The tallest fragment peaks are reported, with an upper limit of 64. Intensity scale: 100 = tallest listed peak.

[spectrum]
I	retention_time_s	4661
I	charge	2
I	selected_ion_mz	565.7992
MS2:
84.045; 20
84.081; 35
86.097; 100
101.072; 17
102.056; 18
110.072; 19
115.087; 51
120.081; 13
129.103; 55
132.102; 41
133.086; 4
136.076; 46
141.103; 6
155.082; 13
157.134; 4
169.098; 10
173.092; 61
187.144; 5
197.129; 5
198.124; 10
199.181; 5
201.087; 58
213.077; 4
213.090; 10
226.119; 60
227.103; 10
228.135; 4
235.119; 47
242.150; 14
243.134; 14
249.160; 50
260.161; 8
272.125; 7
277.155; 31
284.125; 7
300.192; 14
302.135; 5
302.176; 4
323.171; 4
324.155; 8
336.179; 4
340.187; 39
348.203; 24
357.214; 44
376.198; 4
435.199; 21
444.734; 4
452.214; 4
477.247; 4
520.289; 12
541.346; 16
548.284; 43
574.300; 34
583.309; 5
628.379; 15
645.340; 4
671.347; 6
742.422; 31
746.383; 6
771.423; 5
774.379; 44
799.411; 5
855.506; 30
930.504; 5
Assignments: E-H2O immonium = 84.045; L/I immonium = 86.097; Q immonium = 101.072; E immonium = 102.056; H immonium = 110.072; y1 = 132.102; a2 = 173.092; b2 = 201.087; y2-H2O = 242.150; y2-NH3 = 243.134; y2 = 260.161; b6^2+ = 323.171; internal PEP = 324.155; y3-NH3 = 340.187; internal PHL = 348.203; y3 = 357.214; b4 = 435.199; internal PEPQ = 452.214; internal EPHL = 477.247; a5 = 520.289; b5 = 548.284; internal PHLPE = 574.300; y5 = 583.309; b6 = 645.340; a7 = 746.383; b7 = 774.379; y8 = 930.504
Leading candidate: AEPHLPEPQL - very high, 99%
PTMs: none | Mass error: +6.3 ppm | Share of listed intensity explained: 51% | Backbone bonds with an ion: 7 of 9 | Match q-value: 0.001 | Species: Homo sapiens | Observed mass: 1129.584 Da | Order not fixed by the main ion series: A1-E2, P3-H4

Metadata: The origin of the sample is Homo sapiens. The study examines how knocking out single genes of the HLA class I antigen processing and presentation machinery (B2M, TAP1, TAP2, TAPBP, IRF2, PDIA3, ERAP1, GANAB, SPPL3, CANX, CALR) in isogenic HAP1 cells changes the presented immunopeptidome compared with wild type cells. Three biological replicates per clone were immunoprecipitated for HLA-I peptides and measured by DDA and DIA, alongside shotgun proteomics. HLA-I complexes immunoprecipitated with cross-linked W6/32 antibody from 10^8 cells, C18 desalting, iRT spike-in; Easy-nLC 1200 with 450 mm C18 column, 120 min gradient, Q Exactive HF-X, DDA Top20 and DIA. Recorded for this sample: strain: HAP1; material: cultured cells; extract: HLA class I immunopeptides (W6/32 immunoprecipitation). Enzyme field: none; sample not digested. Fragmentation | HCD.